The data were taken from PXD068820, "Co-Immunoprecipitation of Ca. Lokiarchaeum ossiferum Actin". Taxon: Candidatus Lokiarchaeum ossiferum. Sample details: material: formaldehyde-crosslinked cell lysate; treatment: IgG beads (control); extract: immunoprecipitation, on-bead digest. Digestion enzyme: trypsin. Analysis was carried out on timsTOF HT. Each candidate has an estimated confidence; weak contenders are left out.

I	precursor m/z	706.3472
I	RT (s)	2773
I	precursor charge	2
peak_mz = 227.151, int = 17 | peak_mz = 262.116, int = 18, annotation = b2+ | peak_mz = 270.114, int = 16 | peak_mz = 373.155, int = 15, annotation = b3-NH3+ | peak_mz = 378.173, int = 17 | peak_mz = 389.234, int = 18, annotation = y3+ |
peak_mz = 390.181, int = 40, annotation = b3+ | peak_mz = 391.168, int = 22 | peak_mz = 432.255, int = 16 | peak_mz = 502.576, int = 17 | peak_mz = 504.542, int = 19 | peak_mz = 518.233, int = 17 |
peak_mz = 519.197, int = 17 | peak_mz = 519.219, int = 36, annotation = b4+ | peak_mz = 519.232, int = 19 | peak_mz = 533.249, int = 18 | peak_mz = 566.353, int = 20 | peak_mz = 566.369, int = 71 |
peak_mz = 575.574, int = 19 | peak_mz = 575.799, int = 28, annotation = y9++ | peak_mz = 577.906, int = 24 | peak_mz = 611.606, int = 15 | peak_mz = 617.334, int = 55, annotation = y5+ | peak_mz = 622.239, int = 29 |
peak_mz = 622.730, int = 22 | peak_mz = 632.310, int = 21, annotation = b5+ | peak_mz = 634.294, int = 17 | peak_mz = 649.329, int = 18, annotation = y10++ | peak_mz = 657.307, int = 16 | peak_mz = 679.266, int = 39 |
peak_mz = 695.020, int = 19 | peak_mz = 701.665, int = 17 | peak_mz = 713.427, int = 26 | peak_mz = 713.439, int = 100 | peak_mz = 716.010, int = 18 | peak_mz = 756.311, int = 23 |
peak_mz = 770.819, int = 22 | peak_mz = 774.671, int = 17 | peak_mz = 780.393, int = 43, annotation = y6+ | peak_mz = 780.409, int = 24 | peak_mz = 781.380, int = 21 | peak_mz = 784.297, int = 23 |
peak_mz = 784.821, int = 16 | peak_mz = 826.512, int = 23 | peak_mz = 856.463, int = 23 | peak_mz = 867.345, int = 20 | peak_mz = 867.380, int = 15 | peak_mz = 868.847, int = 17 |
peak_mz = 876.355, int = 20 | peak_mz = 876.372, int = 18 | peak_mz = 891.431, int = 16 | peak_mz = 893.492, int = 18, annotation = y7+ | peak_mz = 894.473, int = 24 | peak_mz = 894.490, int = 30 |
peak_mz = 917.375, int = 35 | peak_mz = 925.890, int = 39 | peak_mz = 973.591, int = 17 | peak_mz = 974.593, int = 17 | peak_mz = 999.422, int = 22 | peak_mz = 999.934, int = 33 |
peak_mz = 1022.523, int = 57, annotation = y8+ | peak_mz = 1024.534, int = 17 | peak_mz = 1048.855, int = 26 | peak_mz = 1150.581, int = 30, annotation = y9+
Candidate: NFQEIYPMIEK
Posterior probability: 99%
Modified residues: none
Formula: C65H98N14O19S
Monoisotopic mass: 1410.6853 Da
Precursor error: -3.9 ppm
Matched intensity: 25%
Cleavages seen: 7 of 10
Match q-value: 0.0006
Protein's organism: Candidatus Lokiarchaeum